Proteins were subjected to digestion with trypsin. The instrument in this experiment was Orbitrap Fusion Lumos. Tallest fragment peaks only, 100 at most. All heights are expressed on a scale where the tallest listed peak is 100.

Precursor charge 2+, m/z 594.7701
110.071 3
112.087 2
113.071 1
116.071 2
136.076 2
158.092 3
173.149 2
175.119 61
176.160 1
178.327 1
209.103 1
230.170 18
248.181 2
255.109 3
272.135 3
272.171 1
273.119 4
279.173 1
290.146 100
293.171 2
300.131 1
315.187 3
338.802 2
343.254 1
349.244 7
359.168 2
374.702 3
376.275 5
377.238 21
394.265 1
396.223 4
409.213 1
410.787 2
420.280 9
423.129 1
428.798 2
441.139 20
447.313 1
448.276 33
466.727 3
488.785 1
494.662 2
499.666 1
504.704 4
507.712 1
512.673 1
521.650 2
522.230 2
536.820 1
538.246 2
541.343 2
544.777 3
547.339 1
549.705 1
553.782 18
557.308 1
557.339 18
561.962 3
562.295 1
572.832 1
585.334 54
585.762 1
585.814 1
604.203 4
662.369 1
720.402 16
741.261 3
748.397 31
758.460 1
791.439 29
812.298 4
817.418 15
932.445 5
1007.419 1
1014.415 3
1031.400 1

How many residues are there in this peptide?
It contains 7 residues.

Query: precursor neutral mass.
Take the m/z, subtract 1.00728, multiply what remains by 2, and you get 1187.526 Da.

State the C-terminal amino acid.
That is arginine (R).

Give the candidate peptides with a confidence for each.
[TMT6plex]-FAHYC[Trioxidation]DR
Assignment confidence: good, 90%

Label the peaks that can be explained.
| m/z | ion |
|---|---|
| 290.146 | y2 |
| 175.119 | y1 |
| 585.334 | b3 |
| 448.276 | b2 |
| 748.397 | b4 |
| 377.238 | b1 |
| 441.139 | y3 |
| 557.339 | a3 |
| 230.170 | tag ion |
| 720.402 | a4 |
| 420.280 | a2 |
| 349.244 | a1 |
| 812.298 | y6 |
| 273.119 | y2-NH3 |
| 604.203 | y4 |
| 741.261 | y5 |
| 374.702 | b4(2+) |
| 158.092 | y1-NH3 |
| 110.071 | imm H |
| 272.135 | y2-H2O |
| 1014.415 | b6 |
| 136.076 | imm Y |
| 112.087 | imm R-NH3 |
| 423.129 | y3-H2O |
| 507.712 | b6(2+) |
| 585.762 | prec-H2O(2+) |
| 209.103 | int. AH |

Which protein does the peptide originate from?
Histone-lysine N-methyltransferase Smyd1 (Smyd1, P97443), residues 70 to 76.

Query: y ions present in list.
y1, y2, y3, y4, y5 and y6.

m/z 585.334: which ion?
m/z 585.334 is due to b3, that is, the first 3 residues (FAH), charge 1+.